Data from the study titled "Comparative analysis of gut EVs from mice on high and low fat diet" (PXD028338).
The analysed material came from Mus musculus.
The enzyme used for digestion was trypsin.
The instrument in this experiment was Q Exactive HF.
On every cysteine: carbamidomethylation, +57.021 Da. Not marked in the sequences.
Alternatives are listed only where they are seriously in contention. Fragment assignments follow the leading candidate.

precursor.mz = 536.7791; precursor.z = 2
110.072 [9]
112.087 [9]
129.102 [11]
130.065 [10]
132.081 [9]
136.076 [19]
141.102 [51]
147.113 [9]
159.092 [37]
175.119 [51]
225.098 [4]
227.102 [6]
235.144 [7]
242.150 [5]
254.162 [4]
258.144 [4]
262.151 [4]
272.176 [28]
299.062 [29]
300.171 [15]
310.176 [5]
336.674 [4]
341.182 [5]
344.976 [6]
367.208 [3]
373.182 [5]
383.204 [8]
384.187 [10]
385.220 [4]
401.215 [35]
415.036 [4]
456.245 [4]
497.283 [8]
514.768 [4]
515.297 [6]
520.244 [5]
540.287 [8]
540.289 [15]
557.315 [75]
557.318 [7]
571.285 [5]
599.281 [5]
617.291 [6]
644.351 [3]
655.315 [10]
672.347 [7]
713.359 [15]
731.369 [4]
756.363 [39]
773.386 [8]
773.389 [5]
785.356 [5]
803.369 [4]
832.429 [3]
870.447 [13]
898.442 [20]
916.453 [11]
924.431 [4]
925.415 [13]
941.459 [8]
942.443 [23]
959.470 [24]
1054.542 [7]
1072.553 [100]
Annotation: p (1072.55) | y4 (557.32) | y1 (175.12) | y6-NH3 (756.36) | immonium W (159.09) | b3 (401.22) | a2 (272.18) | y7 (959.47) | y7-NH3 (942.44) | b7 (898.44) | y4-NH3 (540.29) | b2 (300.17) | a7 (870.45) | y3-NH3 (384.19) | b5-NH3 (655.32) | immonium R-NH3 (112.09) | y7-H2O (941.46) | b3-H2O (383.20) | b5 (672.35) | int PE (227.10) | int TDR (373.18) | y6 (773.39) | int RP (254.16) | b5 2+ (336.67) | a5 (644.35)
Best candidate: IWTDRPER 0.99
Share of listed intensity explained: 63% | Bonds covered: 6 of 7 | Protein: Xaa-Pro aminopeptidase 1 (Xpnpep1, Q6P1B1) | Residues: 154-161 | Measured neutral mass: 1071.544 Da